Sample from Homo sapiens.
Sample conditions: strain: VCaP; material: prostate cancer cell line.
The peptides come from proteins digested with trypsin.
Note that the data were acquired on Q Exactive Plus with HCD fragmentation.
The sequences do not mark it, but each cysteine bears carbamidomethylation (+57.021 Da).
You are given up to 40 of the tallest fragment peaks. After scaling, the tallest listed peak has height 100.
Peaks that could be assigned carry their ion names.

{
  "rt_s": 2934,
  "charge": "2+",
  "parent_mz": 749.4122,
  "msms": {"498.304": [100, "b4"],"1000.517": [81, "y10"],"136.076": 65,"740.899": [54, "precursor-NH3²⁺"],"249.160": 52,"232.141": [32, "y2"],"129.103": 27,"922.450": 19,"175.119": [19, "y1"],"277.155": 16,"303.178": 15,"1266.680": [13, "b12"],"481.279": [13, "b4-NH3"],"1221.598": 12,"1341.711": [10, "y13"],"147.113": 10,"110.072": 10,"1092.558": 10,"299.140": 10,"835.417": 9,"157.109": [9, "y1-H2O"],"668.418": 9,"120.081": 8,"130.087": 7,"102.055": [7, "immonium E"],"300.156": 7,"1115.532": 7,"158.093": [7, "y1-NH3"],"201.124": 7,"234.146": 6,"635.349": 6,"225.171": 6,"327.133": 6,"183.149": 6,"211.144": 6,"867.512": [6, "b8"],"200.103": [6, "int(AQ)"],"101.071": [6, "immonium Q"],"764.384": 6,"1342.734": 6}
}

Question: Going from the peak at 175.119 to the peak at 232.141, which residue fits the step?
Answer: Delta = 57.022; match: glycine (G) (residue mass 57.021).

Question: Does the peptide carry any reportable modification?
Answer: No, none to report.

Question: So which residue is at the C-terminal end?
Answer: Arginine (R)

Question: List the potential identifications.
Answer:
- RLLDGLAQAQAEGR - 0.99

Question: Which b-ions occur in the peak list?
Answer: b4, b8 and b12.